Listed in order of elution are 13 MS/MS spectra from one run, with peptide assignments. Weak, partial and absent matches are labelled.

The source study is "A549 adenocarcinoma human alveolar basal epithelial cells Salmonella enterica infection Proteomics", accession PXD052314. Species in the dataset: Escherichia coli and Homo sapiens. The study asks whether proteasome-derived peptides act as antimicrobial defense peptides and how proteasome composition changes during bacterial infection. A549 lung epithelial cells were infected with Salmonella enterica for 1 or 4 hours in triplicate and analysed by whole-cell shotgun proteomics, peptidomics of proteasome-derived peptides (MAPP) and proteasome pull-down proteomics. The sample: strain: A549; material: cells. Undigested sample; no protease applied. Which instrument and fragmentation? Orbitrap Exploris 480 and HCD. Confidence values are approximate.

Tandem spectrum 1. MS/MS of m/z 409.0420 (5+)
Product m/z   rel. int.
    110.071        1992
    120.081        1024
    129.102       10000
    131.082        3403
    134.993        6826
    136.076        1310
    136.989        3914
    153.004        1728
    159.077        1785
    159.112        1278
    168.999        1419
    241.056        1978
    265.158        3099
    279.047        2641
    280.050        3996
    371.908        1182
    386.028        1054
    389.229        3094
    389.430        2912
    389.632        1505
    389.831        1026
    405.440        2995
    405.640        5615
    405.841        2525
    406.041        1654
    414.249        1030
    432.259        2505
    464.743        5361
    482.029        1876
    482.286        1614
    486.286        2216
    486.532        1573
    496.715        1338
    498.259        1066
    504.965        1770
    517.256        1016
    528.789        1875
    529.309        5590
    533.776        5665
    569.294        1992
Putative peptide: VGCRRQLDKSKLKPGTRV - toss-up, 60%
Precursor neutral mass: 2040.174 Da
Assigned peaks:
129.102: a(2)
265.158: y(5)++
371.908: y(10)+++
389.229: y(17)^5
389.430: y(17)^5 13C
389.632: y(17)^5 13C2
389.831: y(17)^5 13C3
405.440: p-H2O^5
405.640: p-NH3^5
405.841: p-NH3^5 13C
406.041: p-NH3^5 13C2
414.249: y(4)-H2O
432.259: y(4)
464.743: b(8)++
504.965: b(13)+++
528.789: b(9)++
529.309: y(5)

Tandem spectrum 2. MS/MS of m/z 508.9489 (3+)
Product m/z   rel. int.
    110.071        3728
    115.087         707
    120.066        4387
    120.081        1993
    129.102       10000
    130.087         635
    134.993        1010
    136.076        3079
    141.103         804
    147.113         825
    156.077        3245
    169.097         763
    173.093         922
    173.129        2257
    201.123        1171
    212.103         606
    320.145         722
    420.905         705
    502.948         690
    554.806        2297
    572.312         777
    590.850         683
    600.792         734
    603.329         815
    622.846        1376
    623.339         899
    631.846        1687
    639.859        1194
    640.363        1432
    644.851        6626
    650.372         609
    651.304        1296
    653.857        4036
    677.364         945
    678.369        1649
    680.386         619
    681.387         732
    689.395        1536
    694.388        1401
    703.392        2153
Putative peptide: TVRALKMHGGGPTVT - very likely, 90%
Matched intensity: 42%
Precursor neutral mass: 1523.825 Da
Assigned peaks:
110.071: H immonium
120.066: y(1)
173.129: a(2)
201.123: b(2)
212.103: int(GGP)
502.948: p-H2O+++
554.806: b(11)++
603.329: b(12)++
644.851: b(13)-H2O++
653.857: b(13)++
694.388: b(14)-H2O++
703.392: b(14)++

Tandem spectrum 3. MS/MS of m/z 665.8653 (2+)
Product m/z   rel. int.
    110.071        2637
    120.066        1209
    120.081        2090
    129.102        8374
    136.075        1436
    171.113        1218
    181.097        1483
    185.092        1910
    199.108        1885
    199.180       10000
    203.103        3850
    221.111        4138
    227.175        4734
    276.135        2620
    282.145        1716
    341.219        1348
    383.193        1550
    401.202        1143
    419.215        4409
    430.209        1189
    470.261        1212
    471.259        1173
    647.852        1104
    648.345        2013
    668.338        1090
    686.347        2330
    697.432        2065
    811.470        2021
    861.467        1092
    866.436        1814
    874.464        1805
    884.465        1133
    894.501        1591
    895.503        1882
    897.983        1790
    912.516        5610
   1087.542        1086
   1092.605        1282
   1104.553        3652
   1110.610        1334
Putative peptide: ILNEKVNTPTTT - near certain, 99%
Matched intensity: 57%
Precursor neutral mass: 1329.716 Da
Assigned peaks:
120.066: y(1)
171.113: int(TP-CO)
181.097: int(TP-H2O)
199.108: int(TP)
199.180: a(2)
203.103: y(2)-H2O
221.111: y(2)
227.175: b(2)
341.219: b(3)
401.202: y(4)-H2O
419.215: y(4)
470.261: b(4)
471.259: int(NEKV)
811.470: b(7)
861.467: y(8)
894.501: b(8)-H2O
912.516: b(8)
1092.605: b(10)-H2O
1104.553: y(10)
1110.610: b(10)

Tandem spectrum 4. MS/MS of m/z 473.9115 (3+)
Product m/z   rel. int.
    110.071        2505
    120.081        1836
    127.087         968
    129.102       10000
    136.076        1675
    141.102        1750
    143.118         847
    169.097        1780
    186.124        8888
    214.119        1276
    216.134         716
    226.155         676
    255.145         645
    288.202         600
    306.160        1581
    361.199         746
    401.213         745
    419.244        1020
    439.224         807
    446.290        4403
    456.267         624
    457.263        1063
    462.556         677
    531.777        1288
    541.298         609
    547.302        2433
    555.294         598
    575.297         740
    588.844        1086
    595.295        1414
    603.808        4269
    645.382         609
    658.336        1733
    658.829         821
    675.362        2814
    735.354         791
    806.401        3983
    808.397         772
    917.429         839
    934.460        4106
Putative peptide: NVGSKQMQQIRM - near certain, 99%
Matched intensity: 51%
Precursor neutral mass: 1418.713 Da
Assigned peaks:
186.124: a(2)
214.119: b(2)
216.134: int(SK)
306.160: y(2)
401.213: int(GSKQ)
419.244: y(3)
531.777: y(8)++
547.302: y(4)
575.297: y(9)++
595.295: y(10)-NH3++
603.808: y(10)++
658.336: y(5)-NH3
675.362: y(5)
806.401: y(6)
917.429: y(7)-NH3
934.460: y(7)

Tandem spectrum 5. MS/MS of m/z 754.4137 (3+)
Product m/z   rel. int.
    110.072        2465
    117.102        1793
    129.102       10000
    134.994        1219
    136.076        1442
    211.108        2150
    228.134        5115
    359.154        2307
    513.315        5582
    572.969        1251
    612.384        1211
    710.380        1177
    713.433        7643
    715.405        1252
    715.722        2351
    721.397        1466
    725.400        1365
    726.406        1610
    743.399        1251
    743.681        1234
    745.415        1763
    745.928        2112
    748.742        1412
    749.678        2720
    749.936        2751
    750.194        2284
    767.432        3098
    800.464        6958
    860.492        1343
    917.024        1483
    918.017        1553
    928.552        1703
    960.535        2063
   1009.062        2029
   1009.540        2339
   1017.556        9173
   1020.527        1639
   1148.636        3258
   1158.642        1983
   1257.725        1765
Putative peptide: VQNSNGYKIVTEKSTVPVRAA - near certain, 99%
Matched intensity: 48%
Precursor neutral mass: 2260.219 Da
Assigned peaks:
136.076: Y immonium
211.108: b(2)-NH3
228.134: b(2)
513.315: y(5)
612.384: y(6)
713.433: y(7)
721.397: y(20)+++
748.742: p-NH3+++
800.464: y(8)
917.024: y(17)++
928.552: y(9)
960.535: y(18)++
1017.556: y(19)++
1158.642: y(11)
1257.725: y(12)

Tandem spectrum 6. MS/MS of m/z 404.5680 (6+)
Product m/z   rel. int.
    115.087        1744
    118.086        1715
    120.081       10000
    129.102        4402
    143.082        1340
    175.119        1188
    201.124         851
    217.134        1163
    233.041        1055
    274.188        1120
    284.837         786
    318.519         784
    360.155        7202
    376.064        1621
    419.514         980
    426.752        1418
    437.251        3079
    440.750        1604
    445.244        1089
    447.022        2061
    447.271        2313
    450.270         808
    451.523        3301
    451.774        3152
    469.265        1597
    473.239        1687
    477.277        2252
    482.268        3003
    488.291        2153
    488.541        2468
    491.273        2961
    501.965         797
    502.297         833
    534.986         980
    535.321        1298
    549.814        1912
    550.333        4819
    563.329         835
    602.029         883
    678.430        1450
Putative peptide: PFDLFENRKKKNNIKLYVR - very likely, 90%
Matched intensity: 39%
Precursor neutral mass: 2421.364 Da
Assigned peaks:
120.081: F immonium
175.119: y(1)
217.134: a(2)
274.188: y(2)
360.155: b(3)
437.251: y(3)
445.244: a(4)
473.239: b(4)
550.333: y(4)
678.430: y(5)

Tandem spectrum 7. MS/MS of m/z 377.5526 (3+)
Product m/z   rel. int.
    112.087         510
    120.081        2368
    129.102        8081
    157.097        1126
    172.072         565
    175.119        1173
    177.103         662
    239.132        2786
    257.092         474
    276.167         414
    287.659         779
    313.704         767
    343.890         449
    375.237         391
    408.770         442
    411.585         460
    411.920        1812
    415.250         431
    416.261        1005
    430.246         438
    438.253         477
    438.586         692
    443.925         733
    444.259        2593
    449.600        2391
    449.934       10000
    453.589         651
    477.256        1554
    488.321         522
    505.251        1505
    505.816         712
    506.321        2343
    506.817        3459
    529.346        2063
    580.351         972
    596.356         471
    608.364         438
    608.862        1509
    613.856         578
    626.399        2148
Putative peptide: GSRGFPLRLQ - very likely, 90%
Matched intensity: 20%
Precursor neutral mass: 1129.636 Da
Assigned peaks:
112.087: R-NH3 immonium
120.081: F immonium
313.704: y(5)++
416.261: y(3)
477.256: a(5)
505.251: b(5)
529.346: y(4)
626.399: y(5)

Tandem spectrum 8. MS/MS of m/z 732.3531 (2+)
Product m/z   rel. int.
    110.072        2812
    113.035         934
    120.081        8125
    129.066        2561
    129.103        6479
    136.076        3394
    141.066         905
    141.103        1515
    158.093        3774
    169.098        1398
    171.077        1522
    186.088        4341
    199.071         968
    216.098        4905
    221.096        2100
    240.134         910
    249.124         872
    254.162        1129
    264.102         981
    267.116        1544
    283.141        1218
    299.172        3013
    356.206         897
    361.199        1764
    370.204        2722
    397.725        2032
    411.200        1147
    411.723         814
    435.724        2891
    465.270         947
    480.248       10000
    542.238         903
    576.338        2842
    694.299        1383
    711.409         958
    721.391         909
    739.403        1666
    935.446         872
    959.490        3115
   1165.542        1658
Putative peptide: NAITELQKNGMNM - very likely, 90%
Matched intensity: 17%
Precursor neutral mass: 1462.692 Da
Assigned peaks:
158.093: a(2)
186.088: b(2)
264.102: y(2)
299.172: b(3)
694.299: y(6)
935.446: y(8)
1165.542: y(10)

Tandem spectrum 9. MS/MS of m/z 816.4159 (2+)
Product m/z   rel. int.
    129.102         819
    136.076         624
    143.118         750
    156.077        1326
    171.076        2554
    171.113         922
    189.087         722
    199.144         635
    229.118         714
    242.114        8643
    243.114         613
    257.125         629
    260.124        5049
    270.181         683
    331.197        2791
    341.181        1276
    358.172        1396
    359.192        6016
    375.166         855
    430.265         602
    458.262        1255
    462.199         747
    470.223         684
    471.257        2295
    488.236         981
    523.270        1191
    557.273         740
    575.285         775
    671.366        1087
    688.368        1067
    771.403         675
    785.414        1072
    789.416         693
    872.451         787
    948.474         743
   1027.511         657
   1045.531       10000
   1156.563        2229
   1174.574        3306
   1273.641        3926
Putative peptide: STAVVEPYNSILTTH - near certain, 99%
Matched intensity: 92%
Precursor neutral mass: 1630.817 Da
Assigned peaks:
136.076: Y immonium
143.118: int(AV-CO)
156.077: y(1)
171.076: b(2)-H2O
171.113: int(AV)
189.087: b(2)
199.144: int(VV)
229.118: int(VE)
242.114: b(3)-H2O
257.125: y(2)
260.124: b(3)
270.181: int(AVV)
331.197: a(4)
341.181: b(4)-H2O
358.172: y(3)
359.192: b(4)
375.166: int(PYN)
430.265: a(5)
458.262: b(5)
462.199: int(PYNS)
471.257: y(4)
523.270: y(9)++
575.285: int(PYNSI)
671.366: y(6)
688.368: int(PYNSIL)
785.414: y(7)
948.474: y(8)
1027.511: y(9)-H2O
1045.531: y(9)
1156.563: y(10)-H2O
1174.574: y(10)
1273.641: y(11)

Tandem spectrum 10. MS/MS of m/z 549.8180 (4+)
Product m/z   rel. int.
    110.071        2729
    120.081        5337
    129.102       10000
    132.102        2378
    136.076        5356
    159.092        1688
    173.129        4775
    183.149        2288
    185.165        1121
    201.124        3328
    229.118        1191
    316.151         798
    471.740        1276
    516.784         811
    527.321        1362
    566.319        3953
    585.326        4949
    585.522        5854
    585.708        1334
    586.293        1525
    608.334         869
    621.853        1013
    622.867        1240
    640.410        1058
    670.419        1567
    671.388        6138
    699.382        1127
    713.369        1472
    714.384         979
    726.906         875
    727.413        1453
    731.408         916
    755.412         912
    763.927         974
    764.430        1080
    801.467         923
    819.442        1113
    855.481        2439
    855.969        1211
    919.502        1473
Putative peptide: KIVEGISQPIWLVSDTRRV - very likely, 90%
Matched intensity: 24%
Precursor neutral mass: 2195.243 Da
Assigned peaks:
159.092: W immonium
527.321: b(5)
566.319: y(9)++
622.867: y(10)++
640.410: b(6)
671.388: y(11)++
726.906: y(12)-NH3++
727.413: y(12)-NH3++ 13C
855.481: b(8)
919.502: y(16)-H2O++

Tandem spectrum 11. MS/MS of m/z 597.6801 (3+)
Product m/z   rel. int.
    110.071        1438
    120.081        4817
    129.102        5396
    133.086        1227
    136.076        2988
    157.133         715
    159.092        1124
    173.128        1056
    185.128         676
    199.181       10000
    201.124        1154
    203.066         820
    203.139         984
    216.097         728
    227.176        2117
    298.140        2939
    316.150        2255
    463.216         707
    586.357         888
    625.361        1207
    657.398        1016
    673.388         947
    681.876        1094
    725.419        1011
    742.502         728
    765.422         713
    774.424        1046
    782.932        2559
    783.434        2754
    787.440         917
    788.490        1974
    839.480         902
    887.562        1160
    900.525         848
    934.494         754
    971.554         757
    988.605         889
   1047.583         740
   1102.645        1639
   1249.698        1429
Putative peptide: IIDSLFNTVTDKKIAI - near certain, 99%
Matched intensity: 66%
Precursor neutral mass: 1790.018 Da
Assigned peaks:
120.081: F immonium
173.128: int(SL-CO)
185.128: y(2)-H2O
199.181: a(2)
201.124: int(SL)
203.066: int(DS)
203.139: y(2)
216.097: int(NT)
227.176: b(2)
298.140: int(IDS-H2O)
316.150: int(IDS)
463.216: int(DSLF)
625.361: y(11)++
673.388: y(12)-NH3++
725.419: y(13)++
774.424: y(14)-NH3++
782.932: y(14)++
783.434: y(14)++ 13C
788.490: y(7)
839.480: y(15)++
887.562: y(8)
988.605: y(9)
1102.645: y(10)

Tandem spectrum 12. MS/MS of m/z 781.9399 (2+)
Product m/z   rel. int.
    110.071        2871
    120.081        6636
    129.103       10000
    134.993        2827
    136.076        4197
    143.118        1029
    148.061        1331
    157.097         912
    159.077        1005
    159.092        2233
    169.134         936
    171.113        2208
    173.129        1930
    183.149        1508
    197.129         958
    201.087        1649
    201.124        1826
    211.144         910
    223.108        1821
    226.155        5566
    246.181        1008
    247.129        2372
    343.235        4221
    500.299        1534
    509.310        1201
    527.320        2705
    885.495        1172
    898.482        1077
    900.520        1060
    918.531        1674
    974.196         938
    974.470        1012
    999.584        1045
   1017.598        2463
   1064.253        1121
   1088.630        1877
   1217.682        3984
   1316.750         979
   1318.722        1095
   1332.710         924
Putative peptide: KGILEYLTVAEVVE - very likely, 90%
Matched intensity: 28%
Precursor neutral mass: 1561.865 Da
Assigned peaks:
136.076: Y immonium
148.061: y(1)
247.129: y(2)
500.299: b(9)-H2O++
509.310: b(9)++
900.520: b(8)-H2O
918.531: b(8)
999.584: b(9)-H2O
1017.598: b(9)
1088.630: b(10)
1217.682: b(11)
1316.750: b(12)

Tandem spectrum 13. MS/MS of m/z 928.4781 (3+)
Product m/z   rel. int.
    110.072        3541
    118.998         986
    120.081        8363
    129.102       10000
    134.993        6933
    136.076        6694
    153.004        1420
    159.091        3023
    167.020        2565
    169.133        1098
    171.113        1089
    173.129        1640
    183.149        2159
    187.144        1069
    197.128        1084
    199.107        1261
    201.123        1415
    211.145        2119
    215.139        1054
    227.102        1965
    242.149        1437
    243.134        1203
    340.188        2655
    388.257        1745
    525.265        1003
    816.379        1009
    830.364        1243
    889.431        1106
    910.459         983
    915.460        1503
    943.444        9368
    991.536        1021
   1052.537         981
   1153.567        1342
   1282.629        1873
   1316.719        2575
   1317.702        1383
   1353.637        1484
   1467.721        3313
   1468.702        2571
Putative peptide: [+42.0106]-MEGQRWLPLEANPEVTNQFLKQL - very likely, 90%
Matched intensity: 41%
Precursor neutral mass: 2782.412 Da
Assigned peaks:
120.081: F immonium
159.091: W immonium
242.149: y(2)-H2O
243.134: y(2)-NH3
340.188: int(PLE)
388.257: y(3)
525.265: int(PLEAN)
830.364: b(6)
943.444: b(7)
1153.567: b(9)
1282.629: b(10)
1316.719: y(11)
1353.637: b(11)
1467.721: b(12)